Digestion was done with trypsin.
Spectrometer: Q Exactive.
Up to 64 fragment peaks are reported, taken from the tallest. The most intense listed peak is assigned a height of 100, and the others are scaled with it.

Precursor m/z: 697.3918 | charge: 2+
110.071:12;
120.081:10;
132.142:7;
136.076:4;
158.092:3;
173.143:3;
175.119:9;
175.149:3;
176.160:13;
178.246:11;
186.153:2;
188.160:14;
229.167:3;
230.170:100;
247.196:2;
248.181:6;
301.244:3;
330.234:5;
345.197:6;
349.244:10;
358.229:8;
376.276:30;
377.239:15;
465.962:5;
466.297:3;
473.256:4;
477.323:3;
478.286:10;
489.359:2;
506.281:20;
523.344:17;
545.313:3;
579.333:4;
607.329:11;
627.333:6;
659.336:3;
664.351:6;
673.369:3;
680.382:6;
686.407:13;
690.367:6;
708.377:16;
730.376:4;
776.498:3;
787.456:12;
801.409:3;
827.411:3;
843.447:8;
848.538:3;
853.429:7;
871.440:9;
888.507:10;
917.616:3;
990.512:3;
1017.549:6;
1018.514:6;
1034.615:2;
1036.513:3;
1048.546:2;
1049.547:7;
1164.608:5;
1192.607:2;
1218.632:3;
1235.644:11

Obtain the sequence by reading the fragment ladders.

The precursor is at m/z 697.3918, its charge is 2+, and its neutral mass is 1392.769 Da.

Reading the y ions from the C-terminus, with water plus a proton (19.018) as the start:
y1 376.276: +357.258 = K(+229.16)
y2 523.344: +147.068 = F
y3 686.407: +163.063 = Y
y4 787.456: +101.049 = T
y5 888.507: +101.051 = T
y6 1017.549: +129.042 = E
End of the y ladder to MH+: 376.23 = F with the terminal +229.16

b series, N-terminal end first, starting from the mass of a proton (1.007):
b1 377.239: +376.232 = F with the terminal +229.16
b2 506.281: +129.042 = E
b3 607.329: +101.048 = T
b4 708.377: +101.048 = T
b5 871.440: +163.063 = Y
b6 1018.514: +147.074 = F
Delta (MH+ - H2O - last b): 357.25 = K(+229.16)

Result: [TMT6plex]-FETTYFK[TMT6plex], 1392.769 Da (calculated).

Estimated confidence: secure
Peaks accounted for:
- 120.081: immonium F
- 136.076: immonium Y
- 230.170: cleaved tag
- 349.244: a(1)
- 376.276: y(1)
- 377.239: b(1)
- 478.286: a(2)
- 506.281: b(2)
- 523.344: y(2)
- 579.333: a(3)
- 607.329: b(3)
- 680.382: a(4)
- 686.407: y(3)
- 690.367: b(4)-H2O
- 708.377: b(4)
- 787.456: y(4)
- 843.447: a(5)
- 853.429: b(5)-H2O
- 871.440: b(5)
- 888.507: y(5)
- 990.512: a(6)
- 1017.549: y(6)
- 1018.514: b(6)